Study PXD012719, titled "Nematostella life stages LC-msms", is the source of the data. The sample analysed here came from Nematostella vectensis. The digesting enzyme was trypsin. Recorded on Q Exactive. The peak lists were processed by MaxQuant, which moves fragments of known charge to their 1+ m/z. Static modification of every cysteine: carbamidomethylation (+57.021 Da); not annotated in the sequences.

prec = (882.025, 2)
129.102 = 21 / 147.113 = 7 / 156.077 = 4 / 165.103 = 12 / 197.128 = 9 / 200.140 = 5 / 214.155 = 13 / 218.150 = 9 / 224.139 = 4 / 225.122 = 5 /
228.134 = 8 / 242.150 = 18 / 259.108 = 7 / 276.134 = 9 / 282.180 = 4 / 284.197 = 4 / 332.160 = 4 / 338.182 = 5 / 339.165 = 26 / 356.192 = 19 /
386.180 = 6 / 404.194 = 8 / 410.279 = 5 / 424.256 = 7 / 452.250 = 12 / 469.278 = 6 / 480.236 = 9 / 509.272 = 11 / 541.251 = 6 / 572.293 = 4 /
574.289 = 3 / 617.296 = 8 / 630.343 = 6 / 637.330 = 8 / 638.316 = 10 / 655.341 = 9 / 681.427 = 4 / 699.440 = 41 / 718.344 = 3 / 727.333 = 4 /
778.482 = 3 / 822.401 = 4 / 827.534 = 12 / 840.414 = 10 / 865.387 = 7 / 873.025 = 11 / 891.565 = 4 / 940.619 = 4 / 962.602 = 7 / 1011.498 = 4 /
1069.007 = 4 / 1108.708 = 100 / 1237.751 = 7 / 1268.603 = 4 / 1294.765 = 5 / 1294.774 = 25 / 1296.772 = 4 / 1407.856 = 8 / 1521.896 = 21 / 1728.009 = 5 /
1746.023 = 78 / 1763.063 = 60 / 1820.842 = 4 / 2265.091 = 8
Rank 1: QLNLGEPALKPLGTIAK
ID confidence: 99%
Runners-up: none
Modifications: none; Formula: C80H139N21O23; Bond coverage: 10 of 16; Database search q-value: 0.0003; Taxon: Nematostella vectensis; Observed mass: 1762.035 Da
Peak labels:
129.102  y1-H2O
147.113  y1
200.140  y2-H2O
214.155  a2
218.150  y2
224.139  b2-H2O
225.122  b2-NH3
228.134  internal-LN
242.150  b2
282.180  internal-PAL
338.182  b3-H2O
339.165  b3-NH3
356.192  b3
410.279  internal-PALK
452.250  b4-NH3
469.278  b4
509.272  b5-NH3
637.330  b6-H2O
638.316  b6-NH3
655.341  b6
681.427  y7-H2O
699.440  y7
827.534  y8
873.025  parent-H2O^2
940.619  y9
1108.708  y11
1237.751  y12
1294.774  y13
1407.856  y14
1521.896  y15